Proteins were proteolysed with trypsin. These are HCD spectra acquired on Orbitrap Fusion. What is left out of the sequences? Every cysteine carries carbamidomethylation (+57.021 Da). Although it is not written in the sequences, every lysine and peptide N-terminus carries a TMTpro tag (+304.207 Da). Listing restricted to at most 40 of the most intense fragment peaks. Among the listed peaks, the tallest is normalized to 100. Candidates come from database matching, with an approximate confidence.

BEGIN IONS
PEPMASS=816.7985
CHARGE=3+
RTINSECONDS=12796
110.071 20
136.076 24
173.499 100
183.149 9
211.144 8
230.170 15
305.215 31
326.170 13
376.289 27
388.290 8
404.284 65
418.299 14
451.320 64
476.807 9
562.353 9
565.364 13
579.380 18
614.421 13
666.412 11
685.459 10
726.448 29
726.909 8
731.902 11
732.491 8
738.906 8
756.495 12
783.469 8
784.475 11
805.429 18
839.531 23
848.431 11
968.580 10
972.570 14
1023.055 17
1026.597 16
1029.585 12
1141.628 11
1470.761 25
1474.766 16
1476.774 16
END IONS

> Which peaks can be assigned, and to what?
404.284 is b1; 451.320 is y1; 305.215 is cleaved tag; 726.448 is y3; 376.289 is a1; 839.531 is y4; 110.071 is imm H; 805.429 is b13++; 579.380 is y2; 1023.055 is y16++; 972.570 is b7; 614.421 is b3; 1029.585 is b8; 756.495 is b5; 731.902 is b12-H2O++; 685.459 is b4; 968.580 is y5; 183.149 is PL-CO internal; 562.353 is y2-NH3; 211.144 is PL internal; 738.906 is y10++

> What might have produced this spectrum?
{"VPLAATDGLNSHELFQK": 0.99}

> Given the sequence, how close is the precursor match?
The deviation from the calculated m/z of 816.7963 is +2.7 ppm.

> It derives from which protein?
Microtubule-actin cross-linking factor 1, isoforms 6/7 (Macf1, Q69ZZ9), residues 1078 to 1094.

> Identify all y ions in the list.
y1, y2, y3, y4, y5, y10 and y16.

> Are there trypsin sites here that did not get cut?
None present.